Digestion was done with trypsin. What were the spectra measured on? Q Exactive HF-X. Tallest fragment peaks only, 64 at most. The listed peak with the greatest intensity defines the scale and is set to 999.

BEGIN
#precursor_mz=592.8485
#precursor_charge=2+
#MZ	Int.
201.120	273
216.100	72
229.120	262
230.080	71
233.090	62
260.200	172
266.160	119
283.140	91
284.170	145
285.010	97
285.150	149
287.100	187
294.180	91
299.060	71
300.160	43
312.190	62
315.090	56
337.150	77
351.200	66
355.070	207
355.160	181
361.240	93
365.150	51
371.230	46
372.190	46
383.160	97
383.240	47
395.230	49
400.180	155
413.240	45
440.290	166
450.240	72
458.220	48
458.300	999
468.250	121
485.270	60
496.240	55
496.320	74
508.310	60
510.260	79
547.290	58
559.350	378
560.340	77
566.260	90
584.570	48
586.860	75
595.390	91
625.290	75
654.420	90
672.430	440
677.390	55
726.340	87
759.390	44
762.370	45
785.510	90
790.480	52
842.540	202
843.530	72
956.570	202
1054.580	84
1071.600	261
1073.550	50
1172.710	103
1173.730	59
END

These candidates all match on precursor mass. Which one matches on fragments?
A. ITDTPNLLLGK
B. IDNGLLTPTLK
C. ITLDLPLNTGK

Answer: B
The counts of b and y ions that match are 1 for A, 11 for B and 1 for C.

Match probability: 99%
Assignments: y2 260.200, y3 361.240, y4 458.300, y5 559.350, y6 672.430, y7 785.510, y8 842.540, y9 956.570, y10 1071.600, b2 229.120, b4 400.180, y4-H2O 440.290, y6-H2O 654.420, y10-NH3 1054.580, b4-NH3 383.160, b5-NH3 496.240, a2 201.120, a4 372.190, int(DNG) 287.100, int(LTP-H2O) 294.180, int(LTP) 312.190, int(LTPT) 413.240